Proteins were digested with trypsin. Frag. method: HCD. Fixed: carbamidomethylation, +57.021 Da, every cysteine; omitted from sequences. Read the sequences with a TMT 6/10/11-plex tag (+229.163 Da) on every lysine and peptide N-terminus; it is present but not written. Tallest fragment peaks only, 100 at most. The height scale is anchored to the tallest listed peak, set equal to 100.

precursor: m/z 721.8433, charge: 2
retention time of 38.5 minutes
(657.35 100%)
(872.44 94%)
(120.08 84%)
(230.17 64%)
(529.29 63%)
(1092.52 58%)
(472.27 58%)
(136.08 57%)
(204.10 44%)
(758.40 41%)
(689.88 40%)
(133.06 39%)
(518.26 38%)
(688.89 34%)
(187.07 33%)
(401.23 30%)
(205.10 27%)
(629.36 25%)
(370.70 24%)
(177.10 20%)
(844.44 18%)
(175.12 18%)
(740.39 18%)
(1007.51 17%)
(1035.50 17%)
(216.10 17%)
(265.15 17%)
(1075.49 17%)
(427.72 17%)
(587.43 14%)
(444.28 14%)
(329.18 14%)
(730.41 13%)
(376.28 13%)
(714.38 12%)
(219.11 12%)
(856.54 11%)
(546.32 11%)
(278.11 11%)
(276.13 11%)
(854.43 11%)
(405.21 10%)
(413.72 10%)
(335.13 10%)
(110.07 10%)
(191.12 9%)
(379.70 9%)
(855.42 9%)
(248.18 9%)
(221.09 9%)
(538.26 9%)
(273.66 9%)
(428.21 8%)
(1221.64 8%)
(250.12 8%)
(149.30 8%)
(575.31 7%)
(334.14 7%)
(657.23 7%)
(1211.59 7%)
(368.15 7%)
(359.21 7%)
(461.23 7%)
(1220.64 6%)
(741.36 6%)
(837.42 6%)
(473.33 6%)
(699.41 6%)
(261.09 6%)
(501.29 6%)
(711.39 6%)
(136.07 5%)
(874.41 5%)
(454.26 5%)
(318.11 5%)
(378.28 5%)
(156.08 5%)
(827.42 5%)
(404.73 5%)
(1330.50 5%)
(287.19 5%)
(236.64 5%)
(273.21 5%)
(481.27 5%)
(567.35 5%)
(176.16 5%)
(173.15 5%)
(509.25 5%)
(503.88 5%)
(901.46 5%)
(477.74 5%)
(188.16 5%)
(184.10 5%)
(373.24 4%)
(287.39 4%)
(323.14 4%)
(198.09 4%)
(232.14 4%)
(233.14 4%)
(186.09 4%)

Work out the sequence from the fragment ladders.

At charge 2+, a precursor m/z of 721.8433 gives a neutral mass of 1441.672 Da.

The b series goes from the N-terminus, and its starting value is a proton (1.007):
b1 287.19: +286.18 = G with the terminal +229.16
b2 401.23: +114.04 = N
b3 472.27: +71.04 = A
b4 529.29: +57.02 = G
b5 657.35: +128.06 = Q
b6 758.40: +101.05 = T
b7 872.44: +114.04 = N
b8 1035.50: +163.06 = Y
b9 1092.52: +57.02 = G
Taking water and the last b ion from MH+ leaves 332.15 = residues not identified by this step

What the steps support is GNAGQTNYG<332.15>; they leave the rest open.

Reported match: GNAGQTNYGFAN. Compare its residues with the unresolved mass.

FAN weighs 332.148, for the gap of 332.15.
Calculated mass 1441.679 Da; observed 1441.672 Da.

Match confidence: very high, 99%
Peak labels: 133.06: y1; 204.10: y2; 287.19: b1; 401.23: b2; 472.27: b3; 529.29: b4; 657.35: b5; 758.40: b6; 872.44: b7; 1035.50: b8; 1092.52: b9; 186.09: y2-H2O; 187.07: y2-NH3; 334.14: y3-NH3; 454.26: b3-H2O; 740.39: b6-H2O; 854.43: b7-H2O; 855.42: b7-NH3; 1075.49: b9-NH3; 373.24: a2; 444.28: a3; 501.29: a4; 629.36: a5; 730.41: a6; 844.44: a7; 1007.51: a8; 177.10: internal GF-CO; 191.12: internal FA-CO; 198.09: internal TN-H2O; 205.10: internal GF; 216.10: internal TN; 219.11: internal FA; 221.09: internal YG; 250.12: internal NY-CO; 276.13: internal GFA; 278.11: internal NY; 335.13: internal NYG; 120.08: imm(F); 136.08: imm(Y); 230.17: cleaved tag